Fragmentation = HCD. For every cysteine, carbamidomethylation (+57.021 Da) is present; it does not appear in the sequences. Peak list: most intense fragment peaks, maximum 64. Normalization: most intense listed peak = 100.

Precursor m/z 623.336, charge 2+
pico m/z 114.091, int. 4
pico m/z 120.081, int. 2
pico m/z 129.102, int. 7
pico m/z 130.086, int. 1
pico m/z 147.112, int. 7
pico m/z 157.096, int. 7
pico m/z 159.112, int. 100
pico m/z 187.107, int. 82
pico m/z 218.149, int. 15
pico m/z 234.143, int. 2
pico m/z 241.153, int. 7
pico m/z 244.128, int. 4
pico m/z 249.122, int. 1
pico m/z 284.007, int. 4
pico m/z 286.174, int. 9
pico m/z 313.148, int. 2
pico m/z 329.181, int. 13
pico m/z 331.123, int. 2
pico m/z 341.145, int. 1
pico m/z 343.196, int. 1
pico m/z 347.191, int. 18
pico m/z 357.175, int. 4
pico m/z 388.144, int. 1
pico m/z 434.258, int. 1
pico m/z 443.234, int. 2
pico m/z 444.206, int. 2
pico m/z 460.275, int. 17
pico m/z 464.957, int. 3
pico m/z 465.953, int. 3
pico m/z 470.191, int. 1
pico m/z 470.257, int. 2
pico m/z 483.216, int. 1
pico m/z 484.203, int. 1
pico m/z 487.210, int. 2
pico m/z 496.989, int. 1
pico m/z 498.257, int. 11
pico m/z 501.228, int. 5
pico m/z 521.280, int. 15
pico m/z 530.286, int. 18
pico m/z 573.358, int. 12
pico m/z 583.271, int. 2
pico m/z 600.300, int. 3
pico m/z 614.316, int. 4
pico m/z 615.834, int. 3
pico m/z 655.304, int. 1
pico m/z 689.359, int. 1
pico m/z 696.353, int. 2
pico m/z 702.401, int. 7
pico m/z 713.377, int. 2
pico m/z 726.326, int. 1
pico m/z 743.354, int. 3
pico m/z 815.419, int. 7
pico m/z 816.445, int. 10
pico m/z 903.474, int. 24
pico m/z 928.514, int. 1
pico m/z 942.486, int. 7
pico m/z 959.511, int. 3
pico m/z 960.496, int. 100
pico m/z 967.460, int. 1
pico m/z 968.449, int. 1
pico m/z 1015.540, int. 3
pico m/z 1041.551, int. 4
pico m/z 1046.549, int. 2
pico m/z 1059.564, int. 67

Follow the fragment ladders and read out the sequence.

In neutral form, the 2+ precursor at m/z 623.336 has a mass of 1244.657 Da.

y ladder, read from the C-terminal end, beginning with water plus a proton (19.018):
y1 147.112: +128.094 = K
y2 218.149: +71.037 = A
y3 347.191: +129.042 = E
y4 460.275: +113.084 = L/I
y5 573.358: +113.083 = L/I
y6 702.401: +129.043 = possibly E
y7 816.445: +114.044 = N
y8 903.474: +87.029 = S
y9 960.496: +57.022 = G
y10 1059.564: +99.068 = V
From: last y ion; to: whole peptide (MH+); difference: 186.10 = tentatively S + V, order unknown

b series, read from the N-terminus, starting from a proton (1.007):
b2 187.107: +186.100 = tentatively S + V, order unknown
b3 286.174: +99.067 = V
b4 343.196: +57.022 = G

Result: {186.100}VGSN{129.043}LLEAK, incomplete where a mass is shown. Leu and Ile weigh the same, so both are written L.

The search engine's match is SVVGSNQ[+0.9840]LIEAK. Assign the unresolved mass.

- SV: calculated 186.100, observed 186.100
- Q[+0.9840]: calculated 129.043, observed 129.043
Total: 1244.661 Da calculated, 1244.657 Da from the precursor.

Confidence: 98%
Fragment ions: 129.102 (y1-18), 130.086 (y1-17), 147.112 (y1), 157.096 (internal-VG), 159.112 (a2), 187.107 (b2), 218.149 (y2), 244.128 (internal-VGS), 286.174 (b3), 329.181 (y3-18), 331.123 (internal-SNQ[+0.9840]), 343.196 (b4), 347.191 (y3), 357.175 (internal-NQ[+0.9840]L), 388.144 (internal-GSNQ[+0.9840]), 443.234 (y8-18(2+)), 444.206 (internal-SNQ[+0.9840]L), 460.275 (y4), 470.257 (internal-NQ[+0.9840]LI), 521.280 (y10-18(2+)), 530.286 (y10(2+)), 573.358 (y5), 655.304 (b7-18), 702.401 (y6), 816.445 (y7), 903.474 (y8), 942.486 (y9-18), 960.496 (y9), 1041.551 (y10-18), 1059.564 (y10)